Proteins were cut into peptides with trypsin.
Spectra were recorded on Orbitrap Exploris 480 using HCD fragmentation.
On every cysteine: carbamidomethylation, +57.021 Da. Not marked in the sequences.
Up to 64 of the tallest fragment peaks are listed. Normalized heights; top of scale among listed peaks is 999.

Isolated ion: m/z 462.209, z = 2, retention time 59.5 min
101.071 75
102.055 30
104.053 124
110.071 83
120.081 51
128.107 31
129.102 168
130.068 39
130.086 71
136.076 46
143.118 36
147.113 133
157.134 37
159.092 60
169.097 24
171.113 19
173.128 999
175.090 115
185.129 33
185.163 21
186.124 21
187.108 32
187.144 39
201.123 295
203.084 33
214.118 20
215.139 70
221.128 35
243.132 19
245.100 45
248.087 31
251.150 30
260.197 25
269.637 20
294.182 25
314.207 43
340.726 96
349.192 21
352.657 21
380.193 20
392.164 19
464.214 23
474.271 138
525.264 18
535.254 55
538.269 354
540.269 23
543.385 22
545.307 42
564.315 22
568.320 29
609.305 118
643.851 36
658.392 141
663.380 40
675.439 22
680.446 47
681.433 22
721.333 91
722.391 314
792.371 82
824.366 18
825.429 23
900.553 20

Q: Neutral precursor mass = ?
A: By the relation M = (m/z − 1.00728) × 2, M is 922.403 Da.

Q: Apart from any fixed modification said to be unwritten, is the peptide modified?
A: No, none.

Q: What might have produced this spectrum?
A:
1. MAWADAMK [very high]

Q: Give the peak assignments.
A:
* 147.113 = y1
* 349.192 = y3
* 464.214 = y4
* 535.254 = y5
* 721.333 = y6
* 792.371 = y7
* 203.084 = b2
* 129.102 = y1-H2O
* 130.086 = y1-NH3
* 352.657 = y6-NH3++
* 175.090 = a2
* 104.053 = imm M
* 159.092 = imm W
Probably mixed in: TVLAPM(+15.99)FK (2+), giving b2 201.123, y2 294.182, b3 314.207, y4 538.269, y5 609.305, y6 722.391